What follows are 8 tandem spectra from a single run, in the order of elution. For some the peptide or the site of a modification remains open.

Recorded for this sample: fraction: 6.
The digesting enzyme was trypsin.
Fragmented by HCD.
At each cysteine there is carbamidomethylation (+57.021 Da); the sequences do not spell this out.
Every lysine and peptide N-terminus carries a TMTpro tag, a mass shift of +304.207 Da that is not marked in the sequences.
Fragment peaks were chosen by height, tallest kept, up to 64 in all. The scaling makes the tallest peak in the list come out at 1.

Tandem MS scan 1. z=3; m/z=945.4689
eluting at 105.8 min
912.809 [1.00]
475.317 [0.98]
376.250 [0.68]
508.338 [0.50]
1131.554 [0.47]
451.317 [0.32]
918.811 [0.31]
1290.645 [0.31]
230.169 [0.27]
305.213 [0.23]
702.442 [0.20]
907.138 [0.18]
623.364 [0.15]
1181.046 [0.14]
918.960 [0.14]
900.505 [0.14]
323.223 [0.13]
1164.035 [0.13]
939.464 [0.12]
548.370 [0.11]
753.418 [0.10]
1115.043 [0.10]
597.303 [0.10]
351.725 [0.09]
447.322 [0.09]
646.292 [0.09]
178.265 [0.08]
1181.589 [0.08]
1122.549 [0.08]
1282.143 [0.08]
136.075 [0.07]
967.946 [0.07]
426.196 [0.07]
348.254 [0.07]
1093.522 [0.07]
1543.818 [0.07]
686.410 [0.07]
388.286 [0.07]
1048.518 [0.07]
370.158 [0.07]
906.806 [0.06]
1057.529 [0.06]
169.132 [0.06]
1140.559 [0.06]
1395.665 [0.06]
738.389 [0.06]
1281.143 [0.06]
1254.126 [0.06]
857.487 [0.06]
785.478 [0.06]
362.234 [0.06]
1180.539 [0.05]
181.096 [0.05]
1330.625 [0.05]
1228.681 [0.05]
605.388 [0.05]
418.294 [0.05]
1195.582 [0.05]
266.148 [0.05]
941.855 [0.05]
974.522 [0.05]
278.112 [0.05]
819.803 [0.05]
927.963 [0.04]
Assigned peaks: y1 at 451.317, y2 at 508.338, y3 at 623.364, y4 at 738.389, y8^2 at 646.292, y15^2 at 967.946, y19^2 at 1180.539, b1 at 376.250, b2 at 475.317, b4 at 686.410, b5 at 785.478, b6 at 900.505, b10 at 1228.681, b13 at 1543.818, b19^2 at 1164.035, y8-H3PO4^2 at 597.303, y10-H3PO4 at 1395.665, y15-H3PO4^2 at 918.960, y19-H3PO4^2 at 1131.554, b18-H3PO4^2 at 1057.529, b19-H3PO4^2 at 1115.043, a1 at 348.254, a2 at 447.322, precursor-H3PO4^3 at 912.809, precursor-H2O^3 at 939.464, int(PNVD) at 426.196, tag ion at 305.213, y19^2 isotope at 1181.046
Potential peptides:
1) AVPNVDAGSIISDTERS[Phospho]DDGK: 70%
2) AVPNVDAGSIISDT[Phospho]ERSDDGK: 25%

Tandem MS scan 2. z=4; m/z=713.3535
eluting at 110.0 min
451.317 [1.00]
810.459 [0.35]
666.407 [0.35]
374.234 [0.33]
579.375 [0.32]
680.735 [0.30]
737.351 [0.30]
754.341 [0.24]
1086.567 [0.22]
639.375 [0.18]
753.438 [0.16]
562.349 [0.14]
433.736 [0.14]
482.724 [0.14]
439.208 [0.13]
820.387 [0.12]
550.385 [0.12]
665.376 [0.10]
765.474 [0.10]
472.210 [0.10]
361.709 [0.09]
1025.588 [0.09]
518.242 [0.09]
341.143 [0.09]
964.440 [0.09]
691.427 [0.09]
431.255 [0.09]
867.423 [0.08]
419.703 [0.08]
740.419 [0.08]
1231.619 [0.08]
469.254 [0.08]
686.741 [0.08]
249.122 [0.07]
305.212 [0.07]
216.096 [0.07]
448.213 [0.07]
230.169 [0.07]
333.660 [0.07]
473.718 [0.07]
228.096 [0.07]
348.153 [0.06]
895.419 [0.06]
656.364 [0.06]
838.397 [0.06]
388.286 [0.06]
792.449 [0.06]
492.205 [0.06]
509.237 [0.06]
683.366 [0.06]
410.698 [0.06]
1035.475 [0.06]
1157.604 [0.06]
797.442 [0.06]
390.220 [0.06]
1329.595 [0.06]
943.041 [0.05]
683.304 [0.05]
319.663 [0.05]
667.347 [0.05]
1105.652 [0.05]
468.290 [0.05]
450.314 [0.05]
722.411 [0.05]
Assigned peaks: y1 at 451.317, y2 at 550.385, y4 at 765.474, y6 at 1025.588, y9^2 at 683.366, b4 at 683.304, b5 at 754.341, b6 at 867.423, y4-H2O^2 at 374.234, b2-H3PO4 at 431.255, b5-H3PO4 at 656.364, int(PEN) at 341.143, int(PYS) at 348.153, tag ion at 305.212
Potential peptides:
1) GS[Phospho]PGALSSDSELPENPYSQVK: 85%
2) another sequence or form: 15%

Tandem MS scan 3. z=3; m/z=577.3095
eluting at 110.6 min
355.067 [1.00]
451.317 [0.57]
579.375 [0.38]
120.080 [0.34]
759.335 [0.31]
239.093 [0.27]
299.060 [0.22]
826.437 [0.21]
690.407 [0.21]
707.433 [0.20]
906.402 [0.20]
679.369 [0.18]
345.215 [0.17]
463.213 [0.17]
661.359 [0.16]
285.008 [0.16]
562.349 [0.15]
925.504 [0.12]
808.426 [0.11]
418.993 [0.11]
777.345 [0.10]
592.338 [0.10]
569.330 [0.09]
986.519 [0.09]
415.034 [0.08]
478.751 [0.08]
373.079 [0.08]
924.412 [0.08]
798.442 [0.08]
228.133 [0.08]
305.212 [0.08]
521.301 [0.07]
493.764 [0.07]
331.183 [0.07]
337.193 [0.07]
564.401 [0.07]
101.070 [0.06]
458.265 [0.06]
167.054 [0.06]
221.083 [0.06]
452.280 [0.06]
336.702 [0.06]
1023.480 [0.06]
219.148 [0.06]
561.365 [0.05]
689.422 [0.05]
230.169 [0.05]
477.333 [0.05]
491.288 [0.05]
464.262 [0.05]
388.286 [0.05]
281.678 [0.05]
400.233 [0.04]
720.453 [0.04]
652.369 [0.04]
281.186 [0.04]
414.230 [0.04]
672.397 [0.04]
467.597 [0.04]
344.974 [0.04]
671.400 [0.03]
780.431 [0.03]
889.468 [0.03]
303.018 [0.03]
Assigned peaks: y1 at 451.317, y2 at 579.375, y3 at 707.433, b1 at 452.280, b4 at 777.345, b5 at 924.412, b6 at 1023.480, y2-H2O at 561.365, y2-NH3 at 562.349, y2-NH3^2 at 281.678, y3-H2O at 689.422, y3-NH3 at 690.407, b2-H3PO4 at 521.301, b3-H3PO4 at 592.338, b4-H3PO4 at 679.369, b4-H2O at 759.335, b5-H3PO4 at 826.437, b5-H2O at 906.402, b6-H3PO4 at 925.504, int(VQ) at 228.133, Q immonium at 101.070, F immonium at 120.080, tag ion at 305.212
Potential peptides:
1) FS[Phospho]ASFVQQK: 99%

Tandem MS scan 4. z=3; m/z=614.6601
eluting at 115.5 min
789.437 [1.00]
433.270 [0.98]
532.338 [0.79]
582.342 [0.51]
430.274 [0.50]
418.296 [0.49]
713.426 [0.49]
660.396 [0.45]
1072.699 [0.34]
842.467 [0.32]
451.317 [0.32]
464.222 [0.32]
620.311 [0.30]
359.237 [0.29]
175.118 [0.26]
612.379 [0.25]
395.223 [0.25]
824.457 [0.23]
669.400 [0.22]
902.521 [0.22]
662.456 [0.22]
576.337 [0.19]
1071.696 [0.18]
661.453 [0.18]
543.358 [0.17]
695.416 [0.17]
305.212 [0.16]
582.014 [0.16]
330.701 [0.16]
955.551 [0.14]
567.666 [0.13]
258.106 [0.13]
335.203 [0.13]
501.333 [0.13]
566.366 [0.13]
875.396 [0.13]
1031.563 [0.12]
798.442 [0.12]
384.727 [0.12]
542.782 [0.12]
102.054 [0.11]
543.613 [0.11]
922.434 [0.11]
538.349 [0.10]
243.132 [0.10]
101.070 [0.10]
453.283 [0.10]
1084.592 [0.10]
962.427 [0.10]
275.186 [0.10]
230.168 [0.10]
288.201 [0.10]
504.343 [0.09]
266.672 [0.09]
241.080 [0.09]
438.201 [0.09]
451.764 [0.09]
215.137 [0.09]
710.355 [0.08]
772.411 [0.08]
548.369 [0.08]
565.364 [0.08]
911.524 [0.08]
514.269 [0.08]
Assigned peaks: y1 at 175.118, y2 at 288.201, y3 at 359.237, y4 at 430.274, y5 at 543.358, y6 at 710.355, b1 at 433.270, b2 at 532.338, b3 at 660.396, b4 at 789.437, b5 at 902.521, b6 at 1031.563, y6-H3PO4 at 612.379, y7-H3PO4 at 713.426, y8-H3PO4 at 842.467, y8-H2O at 922.434, y9-H3PO4 at 955.551, y10-H3PO4 at 1084.592, b4-NH3 at 772.411, a2 at 504.343, int(EL-CO) at 215.137, int(EL) at 243.132, int(QE) at 258.106, Q immonium at 101.070, E immonium at 102.054, tag ion at 305.212
Potential peptides:
1) QVQELETS[Phospho]LAALR: 99%

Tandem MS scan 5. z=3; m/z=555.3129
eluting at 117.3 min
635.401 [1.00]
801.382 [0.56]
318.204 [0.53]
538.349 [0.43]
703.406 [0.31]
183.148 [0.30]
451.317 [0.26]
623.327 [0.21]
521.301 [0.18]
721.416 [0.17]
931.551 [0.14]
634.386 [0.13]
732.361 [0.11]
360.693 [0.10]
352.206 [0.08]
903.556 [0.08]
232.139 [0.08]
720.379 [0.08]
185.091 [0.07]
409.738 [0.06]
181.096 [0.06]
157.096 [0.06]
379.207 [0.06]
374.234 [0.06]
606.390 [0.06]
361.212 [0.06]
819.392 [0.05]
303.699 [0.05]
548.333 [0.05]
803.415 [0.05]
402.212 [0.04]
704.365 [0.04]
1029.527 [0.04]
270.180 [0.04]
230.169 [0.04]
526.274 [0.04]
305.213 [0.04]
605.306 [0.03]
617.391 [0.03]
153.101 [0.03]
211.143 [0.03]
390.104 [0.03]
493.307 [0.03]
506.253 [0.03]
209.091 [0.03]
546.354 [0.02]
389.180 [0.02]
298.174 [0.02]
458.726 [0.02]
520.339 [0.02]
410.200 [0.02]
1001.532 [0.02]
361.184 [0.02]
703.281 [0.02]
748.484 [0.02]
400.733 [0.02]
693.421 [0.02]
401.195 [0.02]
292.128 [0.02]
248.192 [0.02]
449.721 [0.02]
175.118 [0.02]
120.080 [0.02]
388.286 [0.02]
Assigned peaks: y1 at 451.317, y2 at 538.349, y3 at 635.401, y3^2 at 318.204, y4 at 748.484, b3 at 732.361, b4 at 819.392, b6 at 1029.527, y2-H2O at 520.339, y3-H2O at 617.391, b2-H3PO4 at 521.301, b3-H3PO4 at 634.386, b4-H3PO4 at 721.416, b4-H2O at 801.382, b6-H3PO4 at 931.551, a3 at 704.365, a6 at 1001.532, int(SP-CO) at 157.096, int(PI-CO) at 183.148, int(SP) at 185.091, int(PI) at 211.143, int(ISP) at 298.174, F immonium at 120.080, tag ion at 305.213
Potential peptides:
1) S[Phospho]FISPIPSK: 98%

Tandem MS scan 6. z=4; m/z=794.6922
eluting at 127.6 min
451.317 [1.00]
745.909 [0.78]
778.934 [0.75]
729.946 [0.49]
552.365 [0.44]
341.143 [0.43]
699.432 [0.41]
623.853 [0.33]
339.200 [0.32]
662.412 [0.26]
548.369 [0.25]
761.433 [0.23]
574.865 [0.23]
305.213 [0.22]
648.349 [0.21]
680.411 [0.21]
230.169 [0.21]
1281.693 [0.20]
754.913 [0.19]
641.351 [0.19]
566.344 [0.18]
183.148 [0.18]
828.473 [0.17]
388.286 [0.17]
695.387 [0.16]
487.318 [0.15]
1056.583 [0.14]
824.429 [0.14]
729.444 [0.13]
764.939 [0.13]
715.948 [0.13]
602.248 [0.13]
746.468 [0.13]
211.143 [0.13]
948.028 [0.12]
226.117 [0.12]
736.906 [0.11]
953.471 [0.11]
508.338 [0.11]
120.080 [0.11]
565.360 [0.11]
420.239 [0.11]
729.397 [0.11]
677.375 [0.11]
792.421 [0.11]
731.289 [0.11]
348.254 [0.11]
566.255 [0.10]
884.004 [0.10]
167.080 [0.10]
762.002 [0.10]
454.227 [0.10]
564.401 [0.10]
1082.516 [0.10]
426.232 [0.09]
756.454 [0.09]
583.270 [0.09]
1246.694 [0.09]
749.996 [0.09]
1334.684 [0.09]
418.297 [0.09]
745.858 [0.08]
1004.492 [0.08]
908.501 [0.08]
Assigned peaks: y1 at 451.317, y2 at 552.365, y3 at 699.432, y4 at 828.473, y6 at 1056.583, y8 at 1281.693, y8^2 at 641.351, b6 at 1246.694, b6^2 at 623.853, b9^2 at 729.397, b10^2 at 778.934, b12^2 at 884.004, b13^2 at 948.028, b6-H3PO4^2 at 574.865, b9-H3PO4^2 at 680.411, b10-H3PO4^2 at 729.946, int(PL-CO) at 183.148, int(PL) at 211.143, int(QP) at 226.117, int(PLQ) at 339.200, int(PQD) at 341.143, int(PQDL) at 454.227, int(PQDLE) at 583.270, F immonium at 120.080, tag ion at 305.213
Potential peptides:
1) VKTS[Phospho]AAPGGVPLQPQDLEFTK: 75%
2) VKT[Phospho]SAAPGGVPLQPQDLEFTK: 20%

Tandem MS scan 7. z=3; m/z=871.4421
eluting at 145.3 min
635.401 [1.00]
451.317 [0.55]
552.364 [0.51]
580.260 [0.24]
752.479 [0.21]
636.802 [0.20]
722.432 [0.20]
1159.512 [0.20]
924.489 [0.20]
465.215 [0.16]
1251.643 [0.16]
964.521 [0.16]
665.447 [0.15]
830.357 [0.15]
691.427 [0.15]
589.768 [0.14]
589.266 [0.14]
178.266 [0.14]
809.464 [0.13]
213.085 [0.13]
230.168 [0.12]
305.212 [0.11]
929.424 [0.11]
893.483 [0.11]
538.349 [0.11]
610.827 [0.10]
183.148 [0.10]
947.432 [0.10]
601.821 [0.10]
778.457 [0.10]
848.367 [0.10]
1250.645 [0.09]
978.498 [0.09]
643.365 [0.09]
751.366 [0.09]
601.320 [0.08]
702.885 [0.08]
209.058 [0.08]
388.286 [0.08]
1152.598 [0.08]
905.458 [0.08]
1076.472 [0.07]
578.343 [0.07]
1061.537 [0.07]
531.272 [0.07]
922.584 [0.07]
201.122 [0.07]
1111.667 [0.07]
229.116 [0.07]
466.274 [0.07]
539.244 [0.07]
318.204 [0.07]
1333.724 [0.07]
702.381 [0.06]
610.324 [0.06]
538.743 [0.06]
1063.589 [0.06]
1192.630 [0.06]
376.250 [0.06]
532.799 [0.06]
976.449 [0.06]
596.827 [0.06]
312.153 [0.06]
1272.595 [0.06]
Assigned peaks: y1 at 451.317, y2 at 538.349, y3 at 635.401, y3^2 at 318.204, y4 at 722.432, y5 at 809.464, y6 at 924.489, y8 at 1152.598, b5 at 848.367, b6 at 947.432, b7 at 1076.472, b5-H2O at 830.357, b6-H2O at 929.424, b7-H3PO4 at 978.498, b8-H2O at 1159.512, b9-H3PO4 at 1192.630, b9-H2O at 1272.595, tag ion at 305.212
Potential peptides:
1) STT[Phospho]SSVETLVADIDSSPSK: 35%
2) ST[Phospho]TSSVETLVADIDSSPSK: 30%
3) STTS[Phospho]SVETLVADIDSSPSK: 15%
4) S[Phospho]TTSSVETLVADIDSSPSK: 15%

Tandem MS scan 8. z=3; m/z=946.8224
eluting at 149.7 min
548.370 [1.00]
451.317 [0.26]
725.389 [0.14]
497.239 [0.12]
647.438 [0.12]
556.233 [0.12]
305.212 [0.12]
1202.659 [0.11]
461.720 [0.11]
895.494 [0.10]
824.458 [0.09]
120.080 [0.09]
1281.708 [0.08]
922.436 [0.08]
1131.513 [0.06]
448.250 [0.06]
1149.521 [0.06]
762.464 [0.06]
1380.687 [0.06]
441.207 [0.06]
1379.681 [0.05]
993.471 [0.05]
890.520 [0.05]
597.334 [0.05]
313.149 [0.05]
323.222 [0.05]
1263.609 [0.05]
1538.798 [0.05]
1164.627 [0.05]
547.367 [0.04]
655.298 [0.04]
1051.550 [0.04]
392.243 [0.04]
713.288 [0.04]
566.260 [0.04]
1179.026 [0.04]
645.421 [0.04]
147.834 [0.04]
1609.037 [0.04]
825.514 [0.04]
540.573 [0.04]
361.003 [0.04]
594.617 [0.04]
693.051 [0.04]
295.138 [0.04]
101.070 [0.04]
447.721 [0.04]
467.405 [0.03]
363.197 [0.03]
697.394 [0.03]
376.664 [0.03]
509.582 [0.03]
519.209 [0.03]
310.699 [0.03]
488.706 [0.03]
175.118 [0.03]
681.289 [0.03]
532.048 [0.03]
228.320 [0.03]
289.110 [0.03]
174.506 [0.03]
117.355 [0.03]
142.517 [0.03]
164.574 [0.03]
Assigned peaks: y1 at 451.317, y2 at 548.370, y3 at 647.438, y4 at 762.464, y5 at 890.520, y8 at 1202.659, b5 at 922.436, b6 at 993.471, b10 at 1379.681, b4-H3PO4 at 725.389, b5-H3PO4 at 824.458, b6-H3PO4 at 895.494, b8-H2O at 1149.521, b10-H3PO4 at 1281.708, b12-H3PO4 at 1538.798, int(PSQ-H2O) at 295.138, int(PSQ) at 313.149, int(PSQQ) at 441.207, int(PSQQD) at 556.233, int(PSQQDV) at 655.298, Q immonium at 101.070, F immonium at 120.080, tag ion at 305.212, b10 isotope at 1380.687
Potential peptides:
1) GFS[Phospho]FVASSLVQEPSQQDVPK: 95%